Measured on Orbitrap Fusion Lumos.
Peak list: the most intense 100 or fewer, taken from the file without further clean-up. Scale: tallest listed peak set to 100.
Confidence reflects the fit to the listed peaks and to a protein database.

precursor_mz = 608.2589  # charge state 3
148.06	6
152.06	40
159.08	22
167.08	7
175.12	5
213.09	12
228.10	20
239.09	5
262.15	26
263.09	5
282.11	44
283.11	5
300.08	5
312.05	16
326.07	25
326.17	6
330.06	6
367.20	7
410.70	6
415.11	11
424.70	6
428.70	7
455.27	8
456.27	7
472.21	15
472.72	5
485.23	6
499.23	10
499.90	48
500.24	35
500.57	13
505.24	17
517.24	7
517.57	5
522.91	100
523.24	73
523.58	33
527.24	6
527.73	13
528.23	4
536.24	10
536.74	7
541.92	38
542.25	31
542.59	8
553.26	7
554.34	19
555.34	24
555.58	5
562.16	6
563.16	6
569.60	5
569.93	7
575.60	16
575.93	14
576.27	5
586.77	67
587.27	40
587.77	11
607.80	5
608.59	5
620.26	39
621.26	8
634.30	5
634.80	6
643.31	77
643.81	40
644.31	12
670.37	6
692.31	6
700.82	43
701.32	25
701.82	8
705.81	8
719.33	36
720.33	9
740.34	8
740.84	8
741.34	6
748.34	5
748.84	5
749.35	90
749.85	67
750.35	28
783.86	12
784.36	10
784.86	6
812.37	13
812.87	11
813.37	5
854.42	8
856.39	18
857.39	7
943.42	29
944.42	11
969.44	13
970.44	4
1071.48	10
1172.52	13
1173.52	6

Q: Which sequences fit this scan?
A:
* TGS[Phospho]PDITQSHVDNESR [0.99]

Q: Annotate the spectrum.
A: 159.08 (b2+), 175.12 (y1+), 213.09 (PD internal), 228.10 (b3-H3PO4+), 262.15 (y2+), 326.07 (b3+), 326.17 (PDI internal), 428.70 (y7++), 472.21 (y8++), 472.72 (y8++ M+1), 499.90 (y13+++), 500.24 (y13+++ M+1), 500.57 (y13+++ M+2), 505.24 (y4+), 527.24 (y9-H2O++), 527.73 (y9-NH3++), 528.23 (y9-NH3++ M+1), 536.24 (y9++), 536.74 (y9++ M+1), 553.26 (b6-H3PO4+), 575.60 (precursor-H3PO4+++), 575.93 (precursor-H3PO4+++ M+1), 576.27 (precursor-H3PO4+++ M+2), 586.77 (y10++), 587.27 (y10++ M+1), 587.77 (y10++ M+2), 620.26 (y5+), 621.26 (y5+ M+1), 634.30 (y11-H2O++), 634.80 (y11-NH3++), 643.31 (y11++), 643.81 (y11++ M+1), 644.31 (y11++ M+2), 692.31 (y12-NH3++), 700.82 (y12++), 701.32 (y12++ M+1), 701.82 (y12++ M+2), 719.33 (y6+), 720.33 (y6+ M+1), 740.34 (y13-H2O++), 740.84 (y13-NH3++), 741.34 (y13-NH3++ M+1), 749.35 (y13++), 749.85 (y13++ M+1), 750.35 (y13++ M+2), 783.86 (y14-H3PO4++), 784.36 (y14-H3PO4++ M+1), 784.86 (y14-H3PO4++ M+2), 812.37 (y15-H3PO4++), 812.87 (y15-H3PO4++ M+1), 813.37 (y15-H3PO4++ M+2), 856.39 (y7+), 857.39 (y7+ M+1), 943.42 (y8+), 944.42 (y8+ M+1), 1071.48 (y9+), 1172.52 (y10+), 1173.52 (y10+ M+1)